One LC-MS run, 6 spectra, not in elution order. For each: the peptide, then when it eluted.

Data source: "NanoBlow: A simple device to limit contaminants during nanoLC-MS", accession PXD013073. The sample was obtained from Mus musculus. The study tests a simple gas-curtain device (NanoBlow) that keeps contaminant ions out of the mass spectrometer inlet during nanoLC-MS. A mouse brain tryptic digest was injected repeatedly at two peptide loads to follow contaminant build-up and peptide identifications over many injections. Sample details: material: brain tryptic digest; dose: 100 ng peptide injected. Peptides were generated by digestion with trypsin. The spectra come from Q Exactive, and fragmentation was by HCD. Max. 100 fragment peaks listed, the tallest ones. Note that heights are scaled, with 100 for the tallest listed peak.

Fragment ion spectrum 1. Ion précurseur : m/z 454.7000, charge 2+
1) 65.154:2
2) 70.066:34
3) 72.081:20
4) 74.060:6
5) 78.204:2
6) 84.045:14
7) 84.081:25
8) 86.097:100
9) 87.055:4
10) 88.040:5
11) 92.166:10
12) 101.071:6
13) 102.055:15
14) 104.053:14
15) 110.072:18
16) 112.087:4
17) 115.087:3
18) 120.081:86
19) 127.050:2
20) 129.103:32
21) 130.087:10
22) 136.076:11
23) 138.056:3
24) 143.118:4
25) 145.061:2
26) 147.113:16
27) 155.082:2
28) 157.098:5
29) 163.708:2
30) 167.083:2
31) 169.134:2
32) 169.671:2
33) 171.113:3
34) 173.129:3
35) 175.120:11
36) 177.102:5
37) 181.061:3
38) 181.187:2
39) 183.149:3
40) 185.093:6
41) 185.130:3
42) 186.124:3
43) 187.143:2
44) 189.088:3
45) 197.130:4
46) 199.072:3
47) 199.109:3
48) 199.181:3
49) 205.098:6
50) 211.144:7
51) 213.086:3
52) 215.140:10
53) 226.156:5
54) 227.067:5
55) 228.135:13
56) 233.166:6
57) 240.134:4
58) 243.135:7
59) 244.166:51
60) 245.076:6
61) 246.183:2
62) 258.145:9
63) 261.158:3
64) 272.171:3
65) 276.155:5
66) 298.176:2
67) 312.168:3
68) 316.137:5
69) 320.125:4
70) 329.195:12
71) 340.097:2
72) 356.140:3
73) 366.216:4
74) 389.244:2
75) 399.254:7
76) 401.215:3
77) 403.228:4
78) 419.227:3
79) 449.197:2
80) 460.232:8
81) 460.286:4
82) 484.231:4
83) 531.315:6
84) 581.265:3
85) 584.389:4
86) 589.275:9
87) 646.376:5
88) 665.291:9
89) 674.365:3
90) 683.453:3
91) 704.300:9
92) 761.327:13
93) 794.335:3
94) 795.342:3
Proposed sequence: FGDEMPGR (near certain)
Fragment assignments:
  70.066 imm(P)
  84.045 imm(E-H2O)
  88.040 imm(D)
  102.055 imm(E)
  104.053 imm(M)
  112.087 imm(R-NH3)
  120.081 imm(F)
  175.120 y1
  177.102 a2
  205.098 b2
  312.168 y3-NH3
  320.125 b3
  329.195 y3
  460.232 y4
  589.275 y5
  704.300 y6
  761.327 y7
tR = 29.1 min

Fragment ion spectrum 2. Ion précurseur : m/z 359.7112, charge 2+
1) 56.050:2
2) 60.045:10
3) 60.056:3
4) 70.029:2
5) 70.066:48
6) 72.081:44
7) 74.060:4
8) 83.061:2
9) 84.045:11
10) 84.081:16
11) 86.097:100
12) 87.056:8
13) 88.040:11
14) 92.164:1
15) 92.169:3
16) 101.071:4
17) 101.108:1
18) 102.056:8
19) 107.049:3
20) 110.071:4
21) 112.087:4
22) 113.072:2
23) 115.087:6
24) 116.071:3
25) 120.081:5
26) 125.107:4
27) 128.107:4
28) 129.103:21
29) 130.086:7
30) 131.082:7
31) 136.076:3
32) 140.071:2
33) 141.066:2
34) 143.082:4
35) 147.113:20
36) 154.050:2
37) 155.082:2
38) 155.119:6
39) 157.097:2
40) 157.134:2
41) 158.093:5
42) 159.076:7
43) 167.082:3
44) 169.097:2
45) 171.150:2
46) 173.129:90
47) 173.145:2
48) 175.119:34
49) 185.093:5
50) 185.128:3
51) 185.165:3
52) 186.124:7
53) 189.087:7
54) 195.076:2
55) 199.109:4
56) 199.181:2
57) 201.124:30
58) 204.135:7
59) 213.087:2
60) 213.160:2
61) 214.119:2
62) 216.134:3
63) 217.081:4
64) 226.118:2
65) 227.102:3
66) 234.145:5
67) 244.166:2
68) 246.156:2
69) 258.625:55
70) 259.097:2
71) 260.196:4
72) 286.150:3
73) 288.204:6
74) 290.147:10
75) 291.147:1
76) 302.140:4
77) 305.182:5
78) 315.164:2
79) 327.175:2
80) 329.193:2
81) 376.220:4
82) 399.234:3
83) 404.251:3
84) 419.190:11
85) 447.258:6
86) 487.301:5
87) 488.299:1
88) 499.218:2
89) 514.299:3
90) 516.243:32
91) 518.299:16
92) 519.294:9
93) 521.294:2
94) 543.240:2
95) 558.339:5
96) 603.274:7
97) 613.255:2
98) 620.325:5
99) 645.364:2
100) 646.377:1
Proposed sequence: SLAAATGK (near certain)
Fragment assignments:
  60.045 a1
  74.060 imm(T)
  84.081 imm(K-NH3)
  86.097 imm(L/I)
  101.108 imm(K)
  129.103 y1-H2O
  130.086 y1-NH3
  147.113 y1
  173.129 a2
  186.124 y2-H2O
  201.124 b2
  204.135 y2
  214.119 AAA internal
  244.166 a3
  305.182 y3
  376.220 y4
  447.258 y5
  518.299 y6
tR = 12.3 min

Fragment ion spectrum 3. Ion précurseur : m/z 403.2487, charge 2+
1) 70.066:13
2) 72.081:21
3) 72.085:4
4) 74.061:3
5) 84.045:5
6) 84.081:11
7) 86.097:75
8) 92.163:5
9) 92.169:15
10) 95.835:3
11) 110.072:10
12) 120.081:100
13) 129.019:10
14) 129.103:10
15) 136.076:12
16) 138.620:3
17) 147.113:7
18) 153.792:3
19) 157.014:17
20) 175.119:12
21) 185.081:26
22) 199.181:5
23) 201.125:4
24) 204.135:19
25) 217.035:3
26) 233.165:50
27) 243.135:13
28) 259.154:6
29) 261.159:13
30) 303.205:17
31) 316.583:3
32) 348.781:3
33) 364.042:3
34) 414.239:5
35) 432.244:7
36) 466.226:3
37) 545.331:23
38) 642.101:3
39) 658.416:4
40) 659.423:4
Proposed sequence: FLLEVGK (near certain)
Fragment assignments:
  72.081 imm(V)
  84.045 imm(E-H2O)
  84.081 imm(K-NH3)
  86.097 imm(L/I)
  120.081 imm(F)
  129.103 y1-H2O
  147.113 y1
  204.135 y2
  233.165 a2
  243.135 LE internal
  261.159 b2
  303.205 y3
  414.239 y4-H2O
  432.244 y4
  545.331 y5
  658.416 y6
tR = 56.1 min

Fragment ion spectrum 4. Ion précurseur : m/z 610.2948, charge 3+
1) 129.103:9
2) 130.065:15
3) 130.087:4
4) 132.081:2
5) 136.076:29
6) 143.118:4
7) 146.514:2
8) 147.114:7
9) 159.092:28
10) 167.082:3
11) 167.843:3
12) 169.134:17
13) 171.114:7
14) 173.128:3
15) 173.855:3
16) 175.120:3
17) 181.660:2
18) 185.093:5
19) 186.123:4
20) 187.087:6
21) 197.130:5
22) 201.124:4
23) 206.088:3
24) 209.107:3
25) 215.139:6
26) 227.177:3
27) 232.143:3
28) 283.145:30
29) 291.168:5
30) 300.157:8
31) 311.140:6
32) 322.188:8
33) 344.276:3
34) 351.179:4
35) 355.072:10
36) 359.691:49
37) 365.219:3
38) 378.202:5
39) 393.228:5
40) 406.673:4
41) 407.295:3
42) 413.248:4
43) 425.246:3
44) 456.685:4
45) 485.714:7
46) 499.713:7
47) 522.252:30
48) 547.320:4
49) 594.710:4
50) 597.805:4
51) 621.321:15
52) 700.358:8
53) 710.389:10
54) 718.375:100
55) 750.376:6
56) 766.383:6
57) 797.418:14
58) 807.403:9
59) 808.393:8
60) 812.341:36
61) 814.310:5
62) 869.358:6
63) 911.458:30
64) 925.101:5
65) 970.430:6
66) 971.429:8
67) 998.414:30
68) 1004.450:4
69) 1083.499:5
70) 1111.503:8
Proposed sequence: LAHAC(+57.02)GSDWIPVGSSGSK (near certain)
Fragment assignments:
  129.103 y1-H2O
  130.087 y1-NH3
  147.114 y1
  159.092 imm(W)
  169.134 PV-CO internal
  197.130 PV internal
  291.168 y3
  322.188 b3
  351.179 y8-NH3^2
  359.691 y8^2
  378.202 y4
  393.228 b4
  406.673 b8^2
  499.713 b9^2
  522.252 y6
  621.321 y7
  700.358 y8-H2O
  718.375 y8
  812.341 b8
  998.414 b9
  1111.503 b10
tR = 48.1 min

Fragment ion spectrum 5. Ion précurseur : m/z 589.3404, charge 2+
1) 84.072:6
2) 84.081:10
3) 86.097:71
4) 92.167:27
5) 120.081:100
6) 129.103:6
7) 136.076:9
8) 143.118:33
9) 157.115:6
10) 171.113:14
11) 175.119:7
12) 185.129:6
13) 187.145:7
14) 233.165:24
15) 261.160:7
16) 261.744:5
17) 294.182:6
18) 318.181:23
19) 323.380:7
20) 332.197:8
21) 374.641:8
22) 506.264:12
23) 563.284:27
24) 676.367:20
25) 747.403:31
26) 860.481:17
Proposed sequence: GIFLAIGPDFK (near certain)
Fragment assignments:
  84.081 imm(K-NH3)
  86.097 imm(L/I)
  120.081 imm(F)
  129.103 y1-H2O
  143.118 a2
  171.113 b2
  185.129 LA internal
  233.165 IF-CO internal
  261.160 IF internal
  294.182 y2
  318.181 b3
  332.197 FLA internal
  506.264 y4
  563.284 y5
  676.367 y6
  747.403 y7
  860.481 y8
tR = 87.6 min

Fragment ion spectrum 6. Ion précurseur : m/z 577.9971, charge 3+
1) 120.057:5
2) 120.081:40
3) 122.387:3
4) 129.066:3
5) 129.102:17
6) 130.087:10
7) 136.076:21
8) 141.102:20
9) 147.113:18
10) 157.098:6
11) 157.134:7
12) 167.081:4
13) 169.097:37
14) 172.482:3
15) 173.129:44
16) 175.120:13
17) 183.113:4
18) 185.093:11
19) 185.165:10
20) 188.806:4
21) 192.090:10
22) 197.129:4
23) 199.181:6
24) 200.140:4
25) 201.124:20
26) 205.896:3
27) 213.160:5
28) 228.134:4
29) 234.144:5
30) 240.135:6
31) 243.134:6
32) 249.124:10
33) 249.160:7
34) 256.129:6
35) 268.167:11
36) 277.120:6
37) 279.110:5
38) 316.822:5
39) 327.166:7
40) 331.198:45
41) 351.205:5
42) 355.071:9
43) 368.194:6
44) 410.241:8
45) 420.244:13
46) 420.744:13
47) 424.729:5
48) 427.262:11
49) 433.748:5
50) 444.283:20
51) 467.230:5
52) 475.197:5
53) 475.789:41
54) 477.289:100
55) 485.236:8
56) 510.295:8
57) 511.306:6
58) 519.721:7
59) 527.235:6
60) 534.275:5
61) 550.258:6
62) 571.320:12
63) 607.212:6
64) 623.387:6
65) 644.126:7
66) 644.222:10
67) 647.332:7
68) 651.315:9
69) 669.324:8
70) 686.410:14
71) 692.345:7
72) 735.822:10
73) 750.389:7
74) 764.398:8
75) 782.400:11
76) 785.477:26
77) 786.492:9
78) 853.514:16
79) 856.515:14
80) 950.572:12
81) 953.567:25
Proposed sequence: SPAASAPSLPPAAAVLPSK (near certain)
Fragment assignments:
  129.102 y1-H2O
  130.087 y1-NH3
  147.113 y1
  157.098 a2
  167.081 b2-H2O
  185.093 b2
  228.134 a3
  234.144 y2
  240.135 PAA internal
  256.129 b3
  327.166 b4
  331.198 y3
  410.241 PAAAV internal
  427.262 y9^2
  444.283 y4
  467.230 b6-H2O
  475.789 y10^2
  485.236 b6
  651.315 b8-H2O
  669.324 b8
  764.398 b9-H2O
  782.400 b9
  853.514 y9
  950.572 y10
tR = 69.3 min